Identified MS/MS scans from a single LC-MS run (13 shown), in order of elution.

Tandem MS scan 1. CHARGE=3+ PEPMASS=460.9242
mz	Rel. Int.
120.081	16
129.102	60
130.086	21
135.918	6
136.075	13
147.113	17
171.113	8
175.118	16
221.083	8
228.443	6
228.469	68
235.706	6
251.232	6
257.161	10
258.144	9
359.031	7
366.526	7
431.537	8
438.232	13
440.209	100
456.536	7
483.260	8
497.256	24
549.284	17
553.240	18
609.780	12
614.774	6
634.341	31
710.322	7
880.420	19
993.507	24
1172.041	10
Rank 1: LGLHRTEGELQK
ID confidence: fairly high
Neutral mass: 1379.751 Da
Stretches of unproven order: H4-E9, L10-Q11
Fragment assignments: 129.102 is y1-18 | 130.086 is y1-17 | 147.113 is y1 | 171.113 is b2 | 257.161 is y2-18 | 258.144 is y2-17 | 366.526 is y9(3+) | 497.256 is b9(2+) | 549.284 is y9(2+) | 634.341 is y11(2+) | 993.507 is b9

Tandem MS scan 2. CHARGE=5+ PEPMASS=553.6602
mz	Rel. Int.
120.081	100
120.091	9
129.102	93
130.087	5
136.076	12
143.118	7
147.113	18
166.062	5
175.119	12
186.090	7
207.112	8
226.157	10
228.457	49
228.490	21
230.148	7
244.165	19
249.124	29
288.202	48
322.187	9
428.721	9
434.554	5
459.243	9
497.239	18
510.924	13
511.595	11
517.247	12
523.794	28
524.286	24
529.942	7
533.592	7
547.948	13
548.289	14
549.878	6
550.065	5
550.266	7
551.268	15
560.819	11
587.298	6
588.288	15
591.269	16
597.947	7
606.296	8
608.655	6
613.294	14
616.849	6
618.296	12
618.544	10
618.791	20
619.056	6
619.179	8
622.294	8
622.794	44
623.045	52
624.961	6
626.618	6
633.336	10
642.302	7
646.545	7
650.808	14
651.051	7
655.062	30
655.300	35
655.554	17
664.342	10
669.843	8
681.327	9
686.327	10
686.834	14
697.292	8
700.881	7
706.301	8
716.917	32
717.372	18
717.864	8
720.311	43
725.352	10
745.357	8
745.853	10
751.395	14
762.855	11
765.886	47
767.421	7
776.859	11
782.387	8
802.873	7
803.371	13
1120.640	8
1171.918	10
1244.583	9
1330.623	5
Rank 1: FEGGRKPDSWDGNREPGPGHEHFR
ID confidence: fairly high
Protein match: pre-mRNA 3' end processing protein WDR33 (WDR33, Q9C0J8)
Location: 1173-1196
Neutral mass: 2763.265 Da
Stretches of unproven order: F1-E2, G3-D8, S9-W10, G12-E15, P16-G19
Fragment assignments: 120.081 is Imm-F | 175.119 is y1 | 249.124 is a2 | 322.187 is y2 | 459.243 is y3 | 497.239 is y13(3+) | 517.247 is y9(2+) | 588.288 is y4 | 626.618 is y16(3+) | 725.352 is y5 | 745.357 is y13(2+) | 745.853 is y13(2+) iso1 | 802.873 is y14(2+) | 1244.583 is y22(2+)

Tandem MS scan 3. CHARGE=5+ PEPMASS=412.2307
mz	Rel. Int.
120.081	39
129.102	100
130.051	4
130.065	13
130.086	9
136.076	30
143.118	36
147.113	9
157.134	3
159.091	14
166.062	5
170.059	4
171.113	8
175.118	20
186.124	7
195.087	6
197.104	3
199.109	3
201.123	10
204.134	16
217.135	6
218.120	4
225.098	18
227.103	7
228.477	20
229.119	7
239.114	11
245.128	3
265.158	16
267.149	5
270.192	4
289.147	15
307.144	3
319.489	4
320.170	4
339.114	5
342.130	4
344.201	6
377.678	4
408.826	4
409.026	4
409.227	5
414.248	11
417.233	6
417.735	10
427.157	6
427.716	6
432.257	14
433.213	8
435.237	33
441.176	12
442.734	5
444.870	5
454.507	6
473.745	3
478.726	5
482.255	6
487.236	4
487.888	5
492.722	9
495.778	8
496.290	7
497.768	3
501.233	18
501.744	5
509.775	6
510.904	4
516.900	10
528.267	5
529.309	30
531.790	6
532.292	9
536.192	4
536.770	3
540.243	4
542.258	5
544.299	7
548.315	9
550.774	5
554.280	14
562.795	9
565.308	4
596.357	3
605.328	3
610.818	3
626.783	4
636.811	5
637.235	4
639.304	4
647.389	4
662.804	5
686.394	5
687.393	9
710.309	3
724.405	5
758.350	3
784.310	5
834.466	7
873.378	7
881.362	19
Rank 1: KDNRRPDLEIYKPGLSR
ID confidence: fairly high
Protein match: Telomerase-binding protein EST1A (SMG6, Q86US8)
Location: 42-58
Neutral mass: 2056.117 Da
Stretches of unproven order: K1-E9, I10-K12, G14-S16
Fragment assignments: 136.076 is Imm-Y | 175.118 is y1 | 227.103 is b2-17 | 245.128 is y2-17 | 265.158 is y5(2+) | 408.826 is precursor-17(5+) | 409.026 is precursor-17(5+) iso1 | 409.227 is precursor-17(5+) iso2 | 414.248 is y4-18 | 432.257 is y4 | 433.213 is b7-17(2+) | 529.309 is y5 | 554.280 is b9-17(2+) | 562.795 is b9(2+) | 610.818 is b10-17(2+)

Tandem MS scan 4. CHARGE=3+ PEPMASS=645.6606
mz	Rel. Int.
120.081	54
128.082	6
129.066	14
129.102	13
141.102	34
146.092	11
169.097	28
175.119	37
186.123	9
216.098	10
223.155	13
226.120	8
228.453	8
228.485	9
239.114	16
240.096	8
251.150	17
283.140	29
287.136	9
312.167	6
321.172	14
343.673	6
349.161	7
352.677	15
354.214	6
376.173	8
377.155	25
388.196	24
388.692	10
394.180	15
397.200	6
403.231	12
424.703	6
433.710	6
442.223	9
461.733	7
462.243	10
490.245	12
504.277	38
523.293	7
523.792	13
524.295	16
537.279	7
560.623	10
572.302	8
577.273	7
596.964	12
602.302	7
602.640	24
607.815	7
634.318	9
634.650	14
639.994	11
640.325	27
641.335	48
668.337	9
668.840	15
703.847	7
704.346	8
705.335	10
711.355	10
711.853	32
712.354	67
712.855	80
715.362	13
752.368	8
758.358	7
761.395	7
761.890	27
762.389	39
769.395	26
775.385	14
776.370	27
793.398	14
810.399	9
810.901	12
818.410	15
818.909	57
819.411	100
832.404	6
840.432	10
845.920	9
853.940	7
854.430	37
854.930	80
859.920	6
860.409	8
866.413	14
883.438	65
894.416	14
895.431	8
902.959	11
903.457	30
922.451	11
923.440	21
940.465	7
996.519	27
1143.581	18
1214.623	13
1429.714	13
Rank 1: NIM[+15.9949]GYIASLHELATTER
ID confidence: fairly high
Protein match: Alsin (ALS2, Q96Q42)
Location: 687-703
Neutral mass: 1933.960 Da
Stretches of unproven order: N1-I2, M3-S8, L9-H10, E11-A13, T14-E16
Fragment assignments: 175.119 is y1 | 287.136 is y2-17 | 639.994 is precursor-17(3+) | 715.362 is b13(2+) | 819.411 is y7 | 845.920 is y15-17(2+) | 854.430 is y15(2+) | 866.413 is b8 | 1429.714 is b13

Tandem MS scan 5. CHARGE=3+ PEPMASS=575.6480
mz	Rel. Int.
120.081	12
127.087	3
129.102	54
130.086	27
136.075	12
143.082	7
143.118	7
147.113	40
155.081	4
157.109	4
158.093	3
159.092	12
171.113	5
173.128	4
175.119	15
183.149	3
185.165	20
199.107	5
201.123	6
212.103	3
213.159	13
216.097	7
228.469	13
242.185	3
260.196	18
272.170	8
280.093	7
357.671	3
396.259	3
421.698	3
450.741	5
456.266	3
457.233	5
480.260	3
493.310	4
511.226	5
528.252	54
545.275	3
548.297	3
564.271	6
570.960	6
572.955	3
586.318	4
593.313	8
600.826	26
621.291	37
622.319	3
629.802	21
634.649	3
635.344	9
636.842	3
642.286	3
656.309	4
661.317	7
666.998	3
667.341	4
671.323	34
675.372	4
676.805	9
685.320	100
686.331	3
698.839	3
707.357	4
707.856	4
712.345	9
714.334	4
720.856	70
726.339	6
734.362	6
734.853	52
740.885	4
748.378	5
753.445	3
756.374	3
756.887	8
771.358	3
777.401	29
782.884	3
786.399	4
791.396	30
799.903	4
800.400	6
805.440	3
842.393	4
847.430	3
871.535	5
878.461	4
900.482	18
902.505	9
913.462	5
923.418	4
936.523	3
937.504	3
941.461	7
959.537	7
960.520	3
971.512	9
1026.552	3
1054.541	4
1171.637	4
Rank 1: LVVGNGPEGPGLSSTGKR
ID confidence: fairly high
Protein match: Serine/threonine-protein kinase haspin (HASPIN, Q8TF76)
Location: 275-292
Neutral mass: 1723.922 Da
Stretches of unproven order: L1-V2, G4-G6, P7-E8, G11-L12, S13-K17
Fragment assignments: 157.109 is y1-18 | 158.093 is y1-17 | 175.119 is y1 | 185.165 is a2 | 213.159 is b2 | 480.260 is y10(2+) | 593.313 is y12(2+) | 635.344 is y6 | 698.839 is y15-17(2+) | 707.357 is y15(2+) | 707.856 is y15(2+) iso1 | 748.378 is y16-17(2+) | 756.887 is y16(2+) | 805.440 is y8 | 902.505 is y9 | 959.537 is y10

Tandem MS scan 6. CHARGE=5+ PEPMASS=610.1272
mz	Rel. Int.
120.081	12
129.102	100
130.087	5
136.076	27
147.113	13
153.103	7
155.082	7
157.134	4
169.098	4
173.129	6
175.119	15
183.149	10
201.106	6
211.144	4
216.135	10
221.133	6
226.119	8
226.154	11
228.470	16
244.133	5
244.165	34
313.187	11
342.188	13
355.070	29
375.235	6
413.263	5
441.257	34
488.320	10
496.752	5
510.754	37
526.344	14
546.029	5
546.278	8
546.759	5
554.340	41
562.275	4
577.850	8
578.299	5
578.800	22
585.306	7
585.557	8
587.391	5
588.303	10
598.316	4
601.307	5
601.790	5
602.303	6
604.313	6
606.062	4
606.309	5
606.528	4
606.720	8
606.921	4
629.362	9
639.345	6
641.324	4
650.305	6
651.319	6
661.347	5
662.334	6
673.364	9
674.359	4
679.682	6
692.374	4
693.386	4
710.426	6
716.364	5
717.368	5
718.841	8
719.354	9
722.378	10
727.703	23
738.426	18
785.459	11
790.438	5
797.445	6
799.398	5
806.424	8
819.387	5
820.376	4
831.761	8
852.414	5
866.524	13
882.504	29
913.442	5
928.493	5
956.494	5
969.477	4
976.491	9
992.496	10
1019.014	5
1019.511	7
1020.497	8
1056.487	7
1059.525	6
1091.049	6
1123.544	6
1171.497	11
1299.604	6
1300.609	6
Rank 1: RNAVLPSKPLQDREAMDDKPGVSGQLPK
ID confidence: fairly high
Protein match: Zinc finger and BTB domain-containing protein 21 (ZBTB21, Q9ULJ3)
Location: 237-264
Neutral mass: 3045.600 Da
Stretches of unproven order: R1-A3, P6-S7, P9-D18, G21-V22, S23-L26
Fragment assignments: 129.102 is y1-18 | 130.087 is y1-17 | 147.113 is y1 | 221.133 is b4(2+) | 226.154 is y2-18 | 244.165 is y2 | 313.187 is int(PSK) | 342.188 is b3 | 413.263 is a4 | 441.257 is b4 | 526.344 is a5 | 554.340 is b5 | 606.528 is precursor-18(5+) | 606.720 is precursor-17(5+) | 606.921 is precursor-17(5+) iso1 | 629.362 is y6 | 679.682 is b18(3+) | 710.426 is y7-18 | 722.378 is b19(3+) | 727.703 is y20(3+) | 738.426 is b7 | 785.459 is y8 | 831.761 is y23(3+) | 866.524 is b8 | 882.504 is y9 | 913.442 is y17-17(2+) | 1019.014 is b18(2+) | 1019.511 is b18(2+) iso1 | 1091.049 is y20(2+)

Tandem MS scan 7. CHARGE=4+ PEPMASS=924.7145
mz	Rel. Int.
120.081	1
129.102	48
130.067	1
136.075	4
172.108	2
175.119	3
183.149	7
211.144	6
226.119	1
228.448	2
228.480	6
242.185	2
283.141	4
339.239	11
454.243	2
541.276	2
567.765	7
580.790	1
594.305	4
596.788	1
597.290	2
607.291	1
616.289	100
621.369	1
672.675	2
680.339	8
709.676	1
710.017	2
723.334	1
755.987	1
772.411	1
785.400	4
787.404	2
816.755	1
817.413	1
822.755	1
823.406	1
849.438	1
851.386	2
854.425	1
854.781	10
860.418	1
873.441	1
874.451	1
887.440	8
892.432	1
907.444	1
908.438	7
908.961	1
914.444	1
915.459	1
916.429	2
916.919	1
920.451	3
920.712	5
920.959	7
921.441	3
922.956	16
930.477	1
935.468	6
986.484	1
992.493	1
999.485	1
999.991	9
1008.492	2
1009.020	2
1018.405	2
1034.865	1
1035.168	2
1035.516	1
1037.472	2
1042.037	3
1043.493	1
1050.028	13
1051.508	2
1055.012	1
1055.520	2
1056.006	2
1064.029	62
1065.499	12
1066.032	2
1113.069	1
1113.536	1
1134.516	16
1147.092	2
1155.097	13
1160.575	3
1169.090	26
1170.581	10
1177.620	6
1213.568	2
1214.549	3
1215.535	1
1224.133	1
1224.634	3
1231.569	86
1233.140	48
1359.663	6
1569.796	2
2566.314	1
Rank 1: LPFRGNSYPGAAEGRAEAPGQPLKPPEGQEGFSQR
ID confidence: high
Protein match: Zinc finger protein 629 (ZNF629, Q9UEG4)
Location: 619-653
Neutral mass: 3694.829 Da
Stretches of unproven order: L1-P2, R4-S7, P9-A11, A12-R15, A16-E17, P19-G20, P22-L23, G31-Q34
Fragment assignments: 120.081 is Imm-F | 136.075 is Imm-Y | 175.119 is y1 | 183.149 is a2 | 211.144 is b2 | 226.119 is int(QP) | 242.185 is int(LK) | 283.141 is int(PGQ) | 339.239 is int(PLK) | 567.765 is y10(2+) | 580.790 is b11(2+) | 594.305 is y5 | 607.291 is y11-18(2+) | 616.289 is y11(2+) | 621.369 is int(PGQPLK) | 680.339 is y12(2+) | 709.676 is b21(3+) | 723.334 is y6 | 772.411 is b7 | 785.400 is y14(2+) | 787.404 is b15(2+) | 849.438 is y15(2+) | 851.386 is y7 | 854.781 is b25(3+) | 887.440 is b17(2+) | 908.438 is y8 | 914.444 is b18-17(2+) | 920.451 is precursor-17(4+) | 922.956 is b18(2+) | 935.468 is b8 | 999.991 is b20(2+) | 1034.865 is b30(3+) | 1037.472 is y9 | 1055.012 is b21-18(2+) | 1055.520 is b21-17(2+) | 1064.029 is b21(2+) | 1113.536 is y32(3+) | 1134.516 is y10 | 1160.575 is b11 | 1169.090 is b23(2+) | 1213.568 is y11-18 | 1214.549 is y11-17 | 1224.133 is b24-18(2+) | 1224.634 is b24-17(2+) | 1231.569 is y11 | 1233.140 is b24(2+) | 1359.663 is y12 | 1569.796 is y14

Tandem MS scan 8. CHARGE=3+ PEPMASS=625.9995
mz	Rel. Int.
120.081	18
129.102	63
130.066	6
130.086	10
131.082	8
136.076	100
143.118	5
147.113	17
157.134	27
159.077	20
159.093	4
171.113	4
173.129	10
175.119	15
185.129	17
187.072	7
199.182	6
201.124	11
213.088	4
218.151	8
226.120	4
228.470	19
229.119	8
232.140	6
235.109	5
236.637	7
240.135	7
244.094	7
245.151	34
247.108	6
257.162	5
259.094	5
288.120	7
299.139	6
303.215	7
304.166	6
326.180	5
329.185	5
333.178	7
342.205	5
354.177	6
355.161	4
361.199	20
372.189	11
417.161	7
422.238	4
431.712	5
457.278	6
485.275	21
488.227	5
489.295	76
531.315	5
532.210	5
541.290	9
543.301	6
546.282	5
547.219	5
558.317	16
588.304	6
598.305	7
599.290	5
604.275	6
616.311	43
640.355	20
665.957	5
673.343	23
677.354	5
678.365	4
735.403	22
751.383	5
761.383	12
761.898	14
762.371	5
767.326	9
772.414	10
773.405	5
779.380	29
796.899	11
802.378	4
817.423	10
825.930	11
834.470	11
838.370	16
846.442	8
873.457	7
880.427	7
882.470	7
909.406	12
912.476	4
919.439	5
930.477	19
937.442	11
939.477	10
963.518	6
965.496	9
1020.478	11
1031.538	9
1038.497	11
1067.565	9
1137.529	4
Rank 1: ALVAYYQKYVDEASKK
ID confidence: fairly high
Protein match: Small ribosomal subunit protein uS9 (RPS16, P62249)
Location: 91-106
Neutral mass: 1874.977 Da
Stretches of unproven order: A1-L2, Y5-Q7, Y9-V10, D11-K15
Fragment assignments: 129.102 is y1-18 | 130.086 is y1-17 | 136.076 is Imm-Y | 147.113 is y1 | 157.134 is a2 | 185.129 is b2 | 677.354 is y6 | 761.383 is y12(2+) | 796.899 is y13(2+) | 846.442 is y14(2+) | 939.477 is y8 | 1067.565 is y9

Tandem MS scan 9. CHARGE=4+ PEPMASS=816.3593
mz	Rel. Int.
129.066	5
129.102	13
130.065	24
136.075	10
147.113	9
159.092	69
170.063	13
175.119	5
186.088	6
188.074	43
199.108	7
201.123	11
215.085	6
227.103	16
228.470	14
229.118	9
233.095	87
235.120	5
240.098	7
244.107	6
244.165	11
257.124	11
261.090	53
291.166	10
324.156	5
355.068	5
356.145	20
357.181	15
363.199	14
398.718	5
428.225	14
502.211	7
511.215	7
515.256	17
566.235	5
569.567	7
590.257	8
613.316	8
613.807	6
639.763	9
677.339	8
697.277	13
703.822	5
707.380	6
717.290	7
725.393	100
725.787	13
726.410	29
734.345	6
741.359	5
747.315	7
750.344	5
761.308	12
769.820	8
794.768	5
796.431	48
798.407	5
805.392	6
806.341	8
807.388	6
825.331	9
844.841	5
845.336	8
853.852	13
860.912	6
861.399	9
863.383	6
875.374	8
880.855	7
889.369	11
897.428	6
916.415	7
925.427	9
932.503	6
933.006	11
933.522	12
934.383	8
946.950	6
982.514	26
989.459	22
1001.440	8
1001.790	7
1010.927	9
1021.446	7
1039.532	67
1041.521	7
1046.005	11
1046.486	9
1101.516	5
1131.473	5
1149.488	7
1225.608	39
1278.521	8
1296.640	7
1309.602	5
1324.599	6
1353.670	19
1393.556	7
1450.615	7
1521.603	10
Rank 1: MEPEEPHSEGASQEDGAQGAWGWAPLSHGSK
ID confidence: high
Protein match: Transcriptional repressor RHIT (ZNF205, O95201)
Location: 51-81
Neutral mass: 3261.408 Da
Stretches of unproven order: M1-E2, P3-D15, G16-A17, P25-L26, G29-S30
Fragment assignments: 129.066 is int(GA) | 129.102 is y1-18 | 147.113 is y1 | 159.092 is Imm-W | 186.088 is int(QG) | 199.108 is int(EP-28) | 201.123 is int(LS) | 227.103 is int(EP) | 233.095 is a2 | 235.120 is int(PH) | 244.107 is int(WG) | 257.124 is int(GAQ) | 261.090 is b2 | 291.166 is y3 | 356.145 is int(EPE) | 363.199 is y7(2+) | 398.718 is y8(2+) | 428.225 is y4 | 515.256 is y5 | 590.257 is int(PEEPH) | 613.316 is y11(2+) | 677.339 is y13(2+) | 707.380 is y7-18 | 725.393 is y7 | 741.359 is y14(2+) | 796.431 is y8 | 805.392 is y16(2+) | 982.514 is y9 | 1001.440 is y29(3+) | 1039.532 is y10 | 1225.608 is y11 | 1296.640 is y12 | 1353.670 is y13

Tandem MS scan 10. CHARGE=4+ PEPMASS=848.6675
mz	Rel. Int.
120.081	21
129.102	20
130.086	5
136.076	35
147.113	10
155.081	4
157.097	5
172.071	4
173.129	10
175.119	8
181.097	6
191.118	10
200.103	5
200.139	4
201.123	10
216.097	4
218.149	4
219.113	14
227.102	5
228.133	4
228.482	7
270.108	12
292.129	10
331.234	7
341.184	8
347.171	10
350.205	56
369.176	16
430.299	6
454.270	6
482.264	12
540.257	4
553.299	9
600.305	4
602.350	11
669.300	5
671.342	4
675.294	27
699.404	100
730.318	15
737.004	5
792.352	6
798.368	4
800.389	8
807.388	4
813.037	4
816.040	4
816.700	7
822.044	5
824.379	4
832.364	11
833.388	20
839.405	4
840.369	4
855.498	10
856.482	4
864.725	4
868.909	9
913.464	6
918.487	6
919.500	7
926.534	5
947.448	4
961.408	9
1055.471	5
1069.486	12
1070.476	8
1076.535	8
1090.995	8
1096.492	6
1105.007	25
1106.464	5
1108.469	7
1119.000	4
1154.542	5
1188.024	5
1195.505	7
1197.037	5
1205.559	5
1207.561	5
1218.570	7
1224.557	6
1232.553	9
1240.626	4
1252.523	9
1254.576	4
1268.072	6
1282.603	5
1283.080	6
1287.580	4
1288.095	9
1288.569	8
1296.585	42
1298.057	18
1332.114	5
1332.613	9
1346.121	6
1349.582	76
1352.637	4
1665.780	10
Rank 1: GNLAHCYSAEELVHRDCLQAPSAAGVPGDVLAK
ID confidence: fairly high
Protein match: Homeobox protein Hox-A11 (HOXA11, P31270)
Location: 77-109
Neutral mass: 3390.641 Da
Stretches of unproven order: G1-N2, L3-L12, V13-Q19, A20-P21, S22-A23, G25-V26, G28-D29
Fragment assignments: 129.102 is y1-18 | 130.086 is y1-17 | 136.076 is Imm-Y | 147.113 is y1 | 172.071 is b2 | 200.103 is int(AAG) | 200.139 is y2-18 | 201.123 is y2-17 | 218.149 is y2 | 228.133 is int(AGV) | 270.108 is int(PGD) | 331.234 is y3 | 350.205 is y7(2+) | 369.176 is int(VPGD) | 430.299 is y4 | 553.299 is int(PGDVLA) | 602.350 is y6 | 699.404 is y7 | 855.498 is y9 | 926.534 is y10 | 1070.476 is b19(2+) | 1154.542 is b21(2+) | 1224.557 is b23-18(2+) | 1288.569 is b12
Looks chimeric with: FAQPGSFEYEYAMR/2 at m/z 848.38, with 175.119 is y1 | 219.113 is b2 | 347.171 is b3 | 540.257 is y4 | 669.300 is y5 | 832.364 is y6 | 961.408 is y7 | 1108.469 is y8 | 1195.505 is y9 | 1252.523 is y10 | 1349.582 is y11

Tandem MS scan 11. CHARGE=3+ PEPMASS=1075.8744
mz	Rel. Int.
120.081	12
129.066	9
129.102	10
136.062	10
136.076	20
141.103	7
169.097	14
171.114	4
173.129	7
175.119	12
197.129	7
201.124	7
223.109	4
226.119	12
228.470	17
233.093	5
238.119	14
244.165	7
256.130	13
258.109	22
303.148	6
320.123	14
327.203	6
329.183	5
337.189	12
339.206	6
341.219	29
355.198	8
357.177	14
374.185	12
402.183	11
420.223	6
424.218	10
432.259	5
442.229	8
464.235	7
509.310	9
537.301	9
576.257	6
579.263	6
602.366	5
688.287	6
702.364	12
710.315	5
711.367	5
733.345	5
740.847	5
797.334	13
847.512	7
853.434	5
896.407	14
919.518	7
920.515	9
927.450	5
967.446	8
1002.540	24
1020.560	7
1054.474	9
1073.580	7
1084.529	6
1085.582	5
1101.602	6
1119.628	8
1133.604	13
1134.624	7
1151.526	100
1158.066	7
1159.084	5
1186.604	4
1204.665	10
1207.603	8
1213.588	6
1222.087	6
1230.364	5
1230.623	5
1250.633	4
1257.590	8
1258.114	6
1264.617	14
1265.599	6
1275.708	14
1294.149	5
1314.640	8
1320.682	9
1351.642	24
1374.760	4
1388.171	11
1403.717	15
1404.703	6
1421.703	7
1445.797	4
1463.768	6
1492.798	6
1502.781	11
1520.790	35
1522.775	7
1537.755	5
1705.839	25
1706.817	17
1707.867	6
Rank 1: GCGLAPPHYPTLLTVPASVSLPSGISMDTESK
ID confidence: high
Protein match: Zinc finger protein 384 (ZNF384, Q8TF68)
Location: 41-72
Neutral mass: 3224.601 Da
Stretches of unproven order: G1-A5, P6-H8, P10-L12, P16-A17, S18-V19, G24-I25, T29-K32
Fragment assignments: 129.102 is y1-18 | 136.076 is Imm-Y | 238.119 is int(PAS-18) | 256.130 is int(PAS) | 339.206 is int(GLAP) | 355.198 is int(VPAS) | 374.185 is a5 | 402.183 is b5 | 442.229 is int(PASVS) | 464.235 is y4 | 576.257 is y11(2+) | 579.263 is y5 | 702.364 is b14-18(2+) | 710.315 is y6 | 711.367 is b14(2+) | 733.345 is b8 | 797.334 is y7 | 853.434 is y17(2+) | 896.407 is b9 | 967.446 is y9 | 1054.474 is y10 | 1151.526 is y11 | 1207.603 is b12 | 1264.617 is y12 | 1320.682 is b13 | 1351.642 is y13 | 1403.717 is b14-18 | 1421.703 is b14 | 1492.798 is a15 | 1502.781 is b15-18 | 1520.790 is b15 | 1537.755 is y15 | 1705.839 is y17

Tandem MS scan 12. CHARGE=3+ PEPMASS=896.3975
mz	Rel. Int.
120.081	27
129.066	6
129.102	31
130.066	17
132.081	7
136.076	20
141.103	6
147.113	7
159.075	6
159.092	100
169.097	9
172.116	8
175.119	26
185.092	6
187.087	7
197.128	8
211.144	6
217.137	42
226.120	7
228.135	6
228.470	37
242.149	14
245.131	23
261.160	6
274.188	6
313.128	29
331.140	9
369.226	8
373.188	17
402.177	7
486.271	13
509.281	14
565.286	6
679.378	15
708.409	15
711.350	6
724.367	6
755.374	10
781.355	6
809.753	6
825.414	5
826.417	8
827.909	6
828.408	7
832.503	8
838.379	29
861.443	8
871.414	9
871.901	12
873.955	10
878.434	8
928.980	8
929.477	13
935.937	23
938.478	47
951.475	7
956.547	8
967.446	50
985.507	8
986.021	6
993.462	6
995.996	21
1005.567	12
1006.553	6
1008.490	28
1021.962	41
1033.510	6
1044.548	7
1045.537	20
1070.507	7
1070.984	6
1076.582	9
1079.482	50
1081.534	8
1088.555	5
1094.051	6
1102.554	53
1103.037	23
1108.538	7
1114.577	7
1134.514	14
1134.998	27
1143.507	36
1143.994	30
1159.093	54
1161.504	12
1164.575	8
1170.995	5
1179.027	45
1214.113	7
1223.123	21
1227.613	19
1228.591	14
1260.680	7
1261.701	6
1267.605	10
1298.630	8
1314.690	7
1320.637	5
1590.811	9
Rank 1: GSWAQDGDESWMQREVWMSVFR
ID confidence: fairly high
Protein match: Lysine-specific demethylase 2A (KDM2A, Q9Y2K7)
Location: 882-903
Neutral mass: 2686.171 Da
Stretches of unproven order: G1-W3, W11-V16, W17-F21
Fragment assignments: 120.081 is Imm-F | 159.092 is Imm-W | 175.119 is y1 | 313.128 is b3-18 | 331.140 is b3 | 402.177 is b4 | 825.414 is y6 | 827.909 is y12(2+) | 828.408 is y12(2+) iso1 | 871.414 is y13(2+) | 935.937 is y14(2+) | 993.462 is y15(2+) | 1021.962 is y16(2+) | 1070.984 is y17-17(2+) | 1079.482 is y17(2+) | 1134.514 is y18-18(2+) | 1134.998 is y18-17(2+) | 1143.507 is y18(2+) | 1179.027 is y19(2+) | 1320.637 is y10-17

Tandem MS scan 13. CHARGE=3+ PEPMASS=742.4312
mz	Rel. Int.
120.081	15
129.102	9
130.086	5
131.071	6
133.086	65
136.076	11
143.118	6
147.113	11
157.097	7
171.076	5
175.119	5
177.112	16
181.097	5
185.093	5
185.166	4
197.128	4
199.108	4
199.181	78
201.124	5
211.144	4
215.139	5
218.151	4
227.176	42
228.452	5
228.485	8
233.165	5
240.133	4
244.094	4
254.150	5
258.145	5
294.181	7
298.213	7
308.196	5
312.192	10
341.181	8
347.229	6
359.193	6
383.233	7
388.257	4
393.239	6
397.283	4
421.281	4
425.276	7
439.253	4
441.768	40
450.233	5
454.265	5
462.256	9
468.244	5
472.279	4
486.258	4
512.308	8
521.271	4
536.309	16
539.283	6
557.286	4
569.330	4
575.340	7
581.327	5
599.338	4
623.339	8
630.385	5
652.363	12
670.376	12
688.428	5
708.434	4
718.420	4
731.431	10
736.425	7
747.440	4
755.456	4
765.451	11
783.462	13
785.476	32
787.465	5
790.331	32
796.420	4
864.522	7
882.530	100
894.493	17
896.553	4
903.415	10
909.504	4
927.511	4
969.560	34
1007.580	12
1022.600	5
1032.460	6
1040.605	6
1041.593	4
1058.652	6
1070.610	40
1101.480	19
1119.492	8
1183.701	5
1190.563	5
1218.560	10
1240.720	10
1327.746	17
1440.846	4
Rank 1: IGVELTGRTLADLTLLDSPIK
ID confidence: fairly high
Protein match: Apolipoprotein B-100 (APOB, P04114)
Location: 2005-2025
Neutral mass: 2224.272 Da
Stretches of unproven order: I1-L5, T6-G7, R8-T9, A11-T14, L15-I20
Fragment assignments: 129.102 is y1-18 | 130.086 is y1-17 | 143.118 is a2 | 147.113 is y1 | 393.239 is y7(2+) | 512.308 is b5 | 652.363 is b7-18 | 670.376 is b7 | 736.425 is precursor-18(3+) | 785.476 is y7 | 909.504 is b9-18 | 927.511 is b9 | 969.560 is y18-18(2+) | 1022.600 is b10-18 | 1040.605 is b10
Looks chimeric with: RQSSESDIESVIYTIEAVAK/3 at m/z 742.38, with 218.151 is y2 | 388.257 is y4 | 630.385 is y6 | 731.431 is y7 | 790.331 is b7 | 894.493 is y8 | 903.415 is b8 | 1007.580 is y9 | 1032.460 is b9 | 1119.492 is b10 | 1218.560 is b11

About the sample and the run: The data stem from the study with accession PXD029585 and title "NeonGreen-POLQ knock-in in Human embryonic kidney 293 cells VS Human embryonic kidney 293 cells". Taxonomy: Homo sapiens. The sample: strain: HEK-293T; material: nuclear extract; extract: mNeonGreen-Trap immunoprecipitation. Enzyme: trypsin. MS/MS on Orbitrap Exploris 480, fragmentation by HCD.